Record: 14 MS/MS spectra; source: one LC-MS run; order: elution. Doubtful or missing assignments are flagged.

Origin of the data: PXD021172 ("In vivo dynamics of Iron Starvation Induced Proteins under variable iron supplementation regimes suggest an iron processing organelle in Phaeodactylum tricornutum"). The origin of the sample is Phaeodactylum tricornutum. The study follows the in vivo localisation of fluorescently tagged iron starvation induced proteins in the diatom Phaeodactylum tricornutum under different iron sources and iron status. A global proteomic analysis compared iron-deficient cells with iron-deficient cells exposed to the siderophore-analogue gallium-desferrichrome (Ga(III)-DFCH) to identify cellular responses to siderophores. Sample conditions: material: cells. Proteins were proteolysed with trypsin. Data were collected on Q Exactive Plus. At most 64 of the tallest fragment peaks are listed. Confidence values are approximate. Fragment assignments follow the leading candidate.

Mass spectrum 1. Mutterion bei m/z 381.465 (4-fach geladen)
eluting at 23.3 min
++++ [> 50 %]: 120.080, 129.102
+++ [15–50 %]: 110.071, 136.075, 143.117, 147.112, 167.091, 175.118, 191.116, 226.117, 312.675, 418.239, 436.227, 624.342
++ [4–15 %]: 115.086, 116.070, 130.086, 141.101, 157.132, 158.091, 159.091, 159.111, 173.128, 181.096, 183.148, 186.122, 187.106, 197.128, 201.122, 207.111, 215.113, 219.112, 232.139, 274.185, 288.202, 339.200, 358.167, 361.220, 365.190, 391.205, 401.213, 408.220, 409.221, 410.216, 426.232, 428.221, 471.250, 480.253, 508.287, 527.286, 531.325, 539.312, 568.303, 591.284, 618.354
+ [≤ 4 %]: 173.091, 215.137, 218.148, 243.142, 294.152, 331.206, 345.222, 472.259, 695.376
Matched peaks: y1+ 147.112; y3+ 428.221; y4+ 527.286; y5+ 624.342; y5++ 312.675; y6+ 695.376; b4+ 471.250; b5+ 568.303; y1-H2O+ 129.102; y1-NH3+ 130.086; y3-H2O+ 410.216; b3-NH3+ 339.200; b10-H2O++ 539.312; internal KND 358.167; internal PVH(cam) 391.205; imm. H 110.071; imm. F 120.080
Assignment: IKNDPLFAPVH(cam)SK
Confidence: 75%

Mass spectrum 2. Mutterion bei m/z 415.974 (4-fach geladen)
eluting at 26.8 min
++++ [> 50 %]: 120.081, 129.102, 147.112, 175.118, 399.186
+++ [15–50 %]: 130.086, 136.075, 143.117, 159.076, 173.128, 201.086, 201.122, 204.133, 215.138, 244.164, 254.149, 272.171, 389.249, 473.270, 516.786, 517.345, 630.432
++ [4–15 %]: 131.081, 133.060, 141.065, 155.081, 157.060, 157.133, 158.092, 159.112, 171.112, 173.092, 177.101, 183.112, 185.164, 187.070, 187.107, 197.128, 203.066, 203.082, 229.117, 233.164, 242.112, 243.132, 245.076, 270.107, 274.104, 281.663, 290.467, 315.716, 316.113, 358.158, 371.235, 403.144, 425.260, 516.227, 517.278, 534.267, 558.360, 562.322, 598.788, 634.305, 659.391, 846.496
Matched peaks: y1+ 147.112; y3+ 389.249; y4+ 517.345; y5+ 630.432; y5++ 315.716; y8++ 473.270; y9++ 516.786; b2+ 159.076; b5+ 516.227; y1-H2O+ 129.102; y1-NH3+ 130.086; y6-H2O++ 371.235; b2-H2O+ 141.065; b3-H2O+ 254.149; a2+ 131.081; a3+ 244.164; internal SDA 274.104; internal DAE 316.113; internal IED 358.158; internal SDAE 403.144
Assignment: ASIEDLSDAELKGK(cam)K
Confidence: 70%

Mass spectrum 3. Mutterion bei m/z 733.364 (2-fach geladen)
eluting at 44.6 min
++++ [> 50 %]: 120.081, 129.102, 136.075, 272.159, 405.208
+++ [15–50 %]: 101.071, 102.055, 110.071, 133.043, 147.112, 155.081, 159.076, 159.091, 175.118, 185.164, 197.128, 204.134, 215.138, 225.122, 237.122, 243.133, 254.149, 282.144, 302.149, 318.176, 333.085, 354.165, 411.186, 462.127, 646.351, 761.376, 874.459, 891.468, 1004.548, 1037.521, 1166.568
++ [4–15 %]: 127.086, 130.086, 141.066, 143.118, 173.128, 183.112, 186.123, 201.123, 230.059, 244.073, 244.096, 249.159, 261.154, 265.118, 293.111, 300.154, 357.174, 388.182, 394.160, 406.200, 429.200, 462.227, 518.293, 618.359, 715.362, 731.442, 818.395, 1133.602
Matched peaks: y1+ 147.112; y2+ 204.134; y3+ 318.176; y4+ 405.208; y5+ 518.293; y7+ 646.351; y8+ 761.376; y9+ 874.459; y10+ 1037.521; y11+ 1166.568; b2+ 300.154; b3+ 429.200; y1-H2O+ 129.102; y1-NH3+ 130.086; y2-H2O+ 186.123; y4-NH3+ 388.182; b2-H2O+ 282.144; b3-H2O+ 411.186; a1+ 159.076; a2+ 272.159; internal LDGA 357.174; imm. E 102.055; imm. Y 136.075
Assignment: E(cam)LEYLDGAISNGK
Confidence: 40%
Also possible: (cam)-ELEYLDGAISNGK - 25%

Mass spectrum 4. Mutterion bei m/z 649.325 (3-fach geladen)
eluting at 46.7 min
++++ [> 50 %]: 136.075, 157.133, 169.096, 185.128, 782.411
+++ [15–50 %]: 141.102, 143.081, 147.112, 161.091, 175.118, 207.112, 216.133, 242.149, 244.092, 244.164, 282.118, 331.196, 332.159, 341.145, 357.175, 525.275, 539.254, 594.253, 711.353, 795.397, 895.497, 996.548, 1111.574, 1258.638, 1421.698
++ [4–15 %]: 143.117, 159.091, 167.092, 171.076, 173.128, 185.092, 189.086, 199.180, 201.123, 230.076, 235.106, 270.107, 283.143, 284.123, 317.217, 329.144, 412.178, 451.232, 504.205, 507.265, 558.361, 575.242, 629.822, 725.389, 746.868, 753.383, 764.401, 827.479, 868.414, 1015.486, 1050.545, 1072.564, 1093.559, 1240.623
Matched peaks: y1+ 147.112; y2+ 244.164; y3+ 331.196; y4+ 525.275; y6+ 725.389; y7+ 782.411; y8+ 895.497; y9+ 996.548; y10+ 1111.574; y11+ 1258.638; y11++ 629.822; y12++ 711.353; y13++ 746.868; y14++ 795.397; b2+ 185.128; b3+ 242.149; b4+ 357.175; b14+ 1421.698; y4-H2O+ 507.265; y7-H2O+ 764.401; y10-H2O+ 1093.559; y11-H2O+ 1240.623; a2+ 157.133; internal PA-CO 141.102; internal PA 169.096; internal TV-CO 173.128; internal SP 185.092; internal TV 201.123; internal AY-CO 207.112; internal AY 235.106; internal AGD 244.092; internal GDP 270.107; internal H(cam)S 282.118; internal DPA 284.123; internal PAY 332.159; internal AGDP 341.145; internal PAYFD 594.253; imm. Y 136.075
Assignment: LAGDPAYFDTLGTVH(cam)SPK
Confidence: 75%

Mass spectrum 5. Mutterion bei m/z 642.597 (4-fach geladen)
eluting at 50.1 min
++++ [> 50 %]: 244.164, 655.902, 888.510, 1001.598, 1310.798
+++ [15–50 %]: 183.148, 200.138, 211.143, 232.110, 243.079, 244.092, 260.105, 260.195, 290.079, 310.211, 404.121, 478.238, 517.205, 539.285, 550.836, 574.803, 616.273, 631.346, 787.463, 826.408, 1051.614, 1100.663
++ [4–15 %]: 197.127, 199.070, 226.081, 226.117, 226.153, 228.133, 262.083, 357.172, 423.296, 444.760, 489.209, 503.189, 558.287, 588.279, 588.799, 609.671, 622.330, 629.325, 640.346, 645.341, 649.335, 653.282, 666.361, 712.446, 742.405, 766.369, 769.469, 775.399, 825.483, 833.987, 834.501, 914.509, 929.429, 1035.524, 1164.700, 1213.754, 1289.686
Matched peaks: no assignments
Assignment: unassigned

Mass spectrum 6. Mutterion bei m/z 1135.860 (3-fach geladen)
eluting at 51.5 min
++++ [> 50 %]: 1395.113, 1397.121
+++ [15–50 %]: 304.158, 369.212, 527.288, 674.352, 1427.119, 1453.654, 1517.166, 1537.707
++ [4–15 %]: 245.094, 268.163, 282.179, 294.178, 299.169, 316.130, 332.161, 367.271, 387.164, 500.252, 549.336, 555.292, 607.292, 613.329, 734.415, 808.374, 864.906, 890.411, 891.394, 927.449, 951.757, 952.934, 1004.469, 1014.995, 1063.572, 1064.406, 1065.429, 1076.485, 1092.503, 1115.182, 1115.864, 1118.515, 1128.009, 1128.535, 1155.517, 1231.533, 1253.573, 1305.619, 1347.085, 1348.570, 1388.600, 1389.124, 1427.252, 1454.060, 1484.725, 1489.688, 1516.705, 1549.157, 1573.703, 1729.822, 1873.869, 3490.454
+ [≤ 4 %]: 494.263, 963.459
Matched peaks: no assignments
Assignment: none found

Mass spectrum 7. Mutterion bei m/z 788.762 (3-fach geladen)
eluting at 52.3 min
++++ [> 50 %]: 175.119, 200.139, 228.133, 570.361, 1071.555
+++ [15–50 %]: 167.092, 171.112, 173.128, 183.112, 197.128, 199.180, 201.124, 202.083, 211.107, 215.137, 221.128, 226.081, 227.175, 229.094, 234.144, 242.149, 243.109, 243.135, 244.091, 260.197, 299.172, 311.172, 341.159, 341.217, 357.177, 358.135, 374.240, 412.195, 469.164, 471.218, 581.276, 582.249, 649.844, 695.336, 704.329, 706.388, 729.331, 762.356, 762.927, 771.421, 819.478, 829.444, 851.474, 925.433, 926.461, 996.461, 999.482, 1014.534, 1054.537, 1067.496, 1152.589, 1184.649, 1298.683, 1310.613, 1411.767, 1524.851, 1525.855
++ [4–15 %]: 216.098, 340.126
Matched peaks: y2+ 260.197; y3+ 374.240; y5+ 570.361; y7+ 851.474; y8+ 1014.534; y9+ 1071.555; y10+ 1184.649; y11+ 1298.683; y11++ 649.844; y12+ 1411.767; y12++ 706.388; y13+ 1524.851; y13++ 762.927; y14++ 819.478; b3+ 242.149; y9-NH3+ 1054.537; internal AVQ 299.172; internal PVN 311.172; internal NNE-H2O 340.126; internal ILN 341.217; internal NEI 357.177; internal NNE 358.135; internal NNEI 471.218; y13+ iso1 1525.855
Assignment: AAVQNNEIILNLGYSH(cam)PVNIK
Confidence: 75%

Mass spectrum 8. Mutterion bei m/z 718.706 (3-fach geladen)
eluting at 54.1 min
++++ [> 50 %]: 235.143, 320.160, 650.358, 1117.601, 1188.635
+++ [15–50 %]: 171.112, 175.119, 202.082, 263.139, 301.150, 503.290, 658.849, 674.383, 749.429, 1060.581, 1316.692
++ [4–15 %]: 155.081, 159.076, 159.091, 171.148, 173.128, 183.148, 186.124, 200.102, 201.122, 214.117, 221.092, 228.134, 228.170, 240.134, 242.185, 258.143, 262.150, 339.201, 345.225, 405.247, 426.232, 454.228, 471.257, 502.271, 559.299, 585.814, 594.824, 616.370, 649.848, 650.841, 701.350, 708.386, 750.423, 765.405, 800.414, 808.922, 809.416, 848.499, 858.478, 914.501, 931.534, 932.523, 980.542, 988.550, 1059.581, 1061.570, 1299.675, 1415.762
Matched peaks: y1+ 175.119; y3+ 345.225; y5+ 503.290; y6+ 650.358; y7+ 749.429; y8+ 848.499; b2+ 263.139; b3+ 320.160; b5-H2O+ 502.271; a2+ 235.143; internal GLS-H2O 240.134; internal GLS 258.143; internal SNV 301.150
Assignment: VYGLSNVQAGE(cam)MVVFSAGLR
Confidence: 15%
Also possible: VYGLSNVQAGEM(cam)VVFSAGLR - 15%

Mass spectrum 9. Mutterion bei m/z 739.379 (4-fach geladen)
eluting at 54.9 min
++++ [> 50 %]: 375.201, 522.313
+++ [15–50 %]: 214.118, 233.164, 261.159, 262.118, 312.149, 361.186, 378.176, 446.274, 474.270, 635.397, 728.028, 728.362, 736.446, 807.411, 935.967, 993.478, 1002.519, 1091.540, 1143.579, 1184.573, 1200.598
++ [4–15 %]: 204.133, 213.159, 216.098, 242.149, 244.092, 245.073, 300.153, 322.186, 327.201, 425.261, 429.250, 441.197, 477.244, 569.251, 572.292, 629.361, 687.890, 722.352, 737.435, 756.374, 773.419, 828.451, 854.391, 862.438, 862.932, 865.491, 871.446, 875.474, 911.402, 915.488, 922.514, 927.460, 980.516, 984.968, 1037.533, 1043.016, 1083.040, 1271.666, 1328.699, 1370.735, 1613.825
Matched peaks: y3+ 425.261; y4+ 522.313; y5+ 635.397; y6+ 736.446; y7+ 865.491; y8+ 980.516; y9+ 1143.579; y9++ 572.292; y10+ 1271.666; y11+ 1370.735; y13+ 1613.825; y13++ 807.411; y14++ 871.446; y15++ 935.967; y16++ 993.478; y17++ 1043.016; y18++ 1091.540; y18+++ 728.028; y20++ 1184.573; b2+ 261.159; b3+ 375.201; b4+ 474.270; b7+ 773.419; b24+++ 927.460; y14-H2O++ 862.438; y14-NH3++ 862.932; y16-NH3++ 984.968; a2+ 233.164; a4+ 446.274; internal VI 213.159; internal NV 214.118; internal GE(cam)-CO 216.098; internal GE(cam) 244.092; internal FN 262.118; internal IGE 300.153; internal NVI 327.201; internal FNV 361.186; internal EPVD 441.197; internal PVDEQ 569.251; y18+++ iso1 728.362
Assignment: IFNVIGEPVDEQGE(cam)VKYDETLPIHR
Confidence: 65%
Also possible: IFNVIGEPVDEQGEVK(cam)YDETLPIHR - 5%

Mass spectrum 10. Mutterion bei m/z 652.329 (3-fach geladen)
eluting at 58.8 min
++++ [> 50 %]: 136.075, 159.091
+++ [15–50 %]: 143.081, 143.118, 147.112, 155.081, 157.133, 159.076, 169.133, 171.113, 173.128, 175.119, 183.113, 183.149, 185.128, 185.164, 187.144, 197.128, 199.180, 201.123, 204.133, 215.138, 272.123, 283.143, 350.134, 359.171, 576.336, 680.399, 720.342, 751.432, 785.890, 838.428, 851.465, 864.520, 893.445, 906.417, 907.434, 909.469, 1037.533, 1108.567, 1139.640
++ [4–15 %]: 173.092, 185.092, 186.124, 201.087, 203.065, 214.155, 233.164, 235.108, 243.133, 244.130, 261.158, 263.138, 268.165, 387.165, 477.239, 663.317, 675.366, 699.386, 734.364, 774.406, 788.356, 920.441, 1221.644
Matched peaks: y1+ 147.112; y5+ 675.366; y6+ 838.428; y7+ 909.469; y8+ 1037.533; y9+ 1108.567; y10+ 1221.644; y13++ 785.890; b2+ 143.081; b3+ 272.123; a3+ 244.130; internal SDF 350.134; imm. Y 136.075
Assignment: AAELSDFLAQAYED(cam)KVK
Confidence: 30%
Also possible: AAELSDFLAQAYE(cam)DKVK - 30%; AAELSDFLAQAYEDKVK(cam) - 10%; AAELSDFLAQAYEDK(cam)VK - 5%

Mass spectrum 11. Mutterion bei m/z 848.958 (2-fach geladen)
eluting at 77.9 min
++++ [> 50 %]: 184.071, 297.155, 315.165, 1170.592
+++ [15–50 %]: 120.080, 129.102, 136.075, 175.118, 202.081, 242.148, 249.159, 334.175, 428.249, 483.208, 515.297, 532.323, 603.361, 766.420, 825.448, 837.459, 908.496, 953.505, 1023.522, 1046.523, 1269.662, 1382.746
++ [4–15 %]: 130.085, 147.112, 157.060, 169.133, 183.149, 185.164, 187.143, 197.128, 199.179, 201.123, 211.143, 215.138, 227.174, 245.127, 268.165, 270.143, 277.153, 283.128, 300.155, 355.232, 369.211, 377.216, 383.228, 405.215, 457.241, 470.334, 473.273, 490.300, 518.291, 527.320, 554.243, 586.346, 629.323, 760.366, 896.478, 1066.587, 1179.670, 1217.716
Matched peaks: y1+ 175.118; y4+ 532.323; y5+ 603.361; y6+ 766.420; y7+ 837.459; y8+ 908.496; y9+ 1023.522; y10+ 1170.592; y11+ 1269.662; y12+ 1382.746; b2+ 202.081; b3+ 315.165; b4+ 428.249; b5+ 527.320; y4-NH3+ 515.297; b2-H2O+ 184.071; b3-H2O+ 297.155; internal IL-CO 199.179; internal SI 201.123; internal IL 227.174; internal PF 245.127; imm. F 120.080; imm. Y 136.075
Assignment: (cam)-GSILVFDAAYAPFIR
Confidence: 75%

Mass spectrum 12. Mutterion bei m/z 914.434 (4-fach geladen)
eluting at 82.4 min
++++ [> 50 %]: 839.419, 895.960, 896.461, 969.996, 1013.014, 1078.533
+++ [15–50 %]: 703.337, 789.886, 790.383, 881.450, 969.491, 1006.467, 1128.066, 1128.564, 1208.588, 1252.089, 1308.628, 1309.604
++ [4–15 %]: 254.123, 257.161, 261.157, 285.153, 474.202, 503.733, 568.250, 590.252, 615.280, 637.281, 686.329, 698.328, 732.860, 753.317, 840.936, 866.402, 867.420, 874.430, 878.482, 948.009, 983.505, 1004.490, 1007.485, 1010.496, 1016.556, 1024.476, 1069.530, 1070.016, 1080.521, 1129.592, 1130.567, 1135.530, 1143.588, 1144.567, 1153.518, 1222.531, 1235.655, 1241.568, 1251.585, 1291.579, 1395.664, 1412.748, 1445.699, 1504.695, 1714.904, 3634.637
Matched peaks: y7+ 881.450; y8+ 1010.496; y11+ 1308.628; y12++ 732.860; y13++ 789.886; y14++ 839.419; y15++ 895.960; y16++ 969.491; y17++ 1013.014; y18++ 1078.533; y19++ 1128.066; y21++ 1251.585; b7+ 703.337; b8+ 866.402; b10+ 1024.476; b11+ 1153.518; y11-NH3+ 1291.579; y17-NH3++ 1004.490; y18-H2O++ 1069.530; y18-NH3++ 1070.016; b6-NH3+ 615.280; b10-H2O+ 1006.467; b12-H2O+ 1222.531; y13++ iso1 790.383; y15++ iso1 896.461; y16++ iso1 969.996; y19++ iso1 1128.564; y21++ iso1 1252.089
Assignment: IN(deam)AFNAAYGTESC(cam)VMSFIVNRPSNEPGFYLER
Confidence: 70%
Also possible: INAFN(deam)AAYGTESC(cam)VMSFIVNRPSNEPGFYLER - 20%

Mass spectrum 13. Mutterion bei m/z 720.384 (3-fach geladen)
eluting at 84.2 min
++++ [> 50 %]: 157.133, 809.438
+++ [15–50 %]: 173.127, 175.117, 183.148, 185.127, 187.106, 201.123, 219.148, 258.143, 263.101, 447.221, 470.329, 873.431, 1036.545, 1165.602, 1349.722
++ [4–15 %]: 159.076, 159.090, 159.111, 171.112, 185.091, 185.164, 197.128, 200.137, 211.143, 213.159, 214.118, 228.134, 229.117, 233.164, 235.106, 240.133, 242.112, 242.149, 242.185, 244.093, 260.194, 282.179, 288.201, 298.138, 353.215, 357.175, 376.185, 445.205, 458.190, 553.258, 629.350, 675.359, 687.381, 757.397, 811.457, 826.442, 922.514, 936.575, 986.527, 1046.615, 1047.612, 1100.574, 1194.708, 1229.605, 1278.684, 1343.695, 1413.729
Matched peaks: y1+ 175.117; y2+ 288.201; y4+ 629.350; y6+ 873.431; y7+ 986.527; y8+ 1100.574; y9+ 1229.605; y11+ 1413.729; b2+ 185.127; b4+ 447.221; y6-CH4SO+ 809.438; y9-CH4SO+ 1165.602; y10-CH4SO+ 1278.684; y11-CH4SO+ 1349.722; a2+ 157.133; internal SVA-H2O 240.133; internal SVA 258.143; internal IEN 357.175; internal LFD 376.185
Assignment: ALFDLSVAIENLPM(ox)H(cam)FLR
Confidence: 70%

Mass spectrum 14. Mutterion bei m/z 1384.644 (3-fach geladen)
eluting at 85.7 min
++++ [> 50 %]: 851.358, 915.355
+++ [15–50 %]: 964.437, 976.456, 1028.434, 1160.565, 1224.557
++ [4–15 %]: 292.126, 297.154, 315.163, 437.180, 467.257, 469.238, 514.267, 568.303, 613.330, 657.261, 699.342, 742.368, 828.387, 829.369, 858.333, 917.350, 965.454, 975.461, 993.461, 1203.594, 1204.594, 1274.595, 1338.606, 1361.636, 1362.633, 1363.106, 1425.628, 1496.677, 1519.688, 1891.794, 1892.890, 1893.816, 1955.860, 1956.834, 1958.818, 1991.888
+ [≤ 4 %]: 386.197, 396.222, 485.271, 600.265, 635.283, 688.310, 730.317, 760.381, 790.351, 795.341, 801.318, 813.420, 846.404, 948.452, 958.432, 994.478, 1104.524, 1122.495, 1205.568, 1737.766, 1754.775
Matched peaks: y3+ 437.180; y5+ 657.261; y7+ 801.318; y8+ 858.333; y9+ 915.355; y10+ 1028.434; y12+ 1224.557; y13+ 1338.606; y14+ 1425.628; y15+ 1496.677; y18+ 1754.775; y20+ 1955.860; b5+ 485.271; b8+ 846.404; b9+ 993.461; y9-CH4SO+ 851.358; y12-CH4SO+ 1160.565; y14-CH4SO+ 1361.636; y18-NH3+ 1737.766; b4-H2O+ 396.222; b5-H2O+ 467.257; b6-H2O+ 568.303; b7-H2O+ 699.342; b8-H2O+ 828.387; b8-NH3+ 829.369; b9-H2O+ 975.461; b9-NH3+ 976.456; internal YQ 292.126; internal VNT-H2O 297.154; internal VNT 315.163; internal PMTAL 514.267; y14-CH4SO+ iso1 1362.633
Assignment: VVNTATMEFPMTALVEAYQVSNGNSASNPVIGGGSGYM(ox)DR with an M+1 precursor
Confidence: 60%
Also possible: VVNTATMEFPMTALVEAYQVSN(deam)GNSASNPVIGGGSGYM(ox)DR - 30%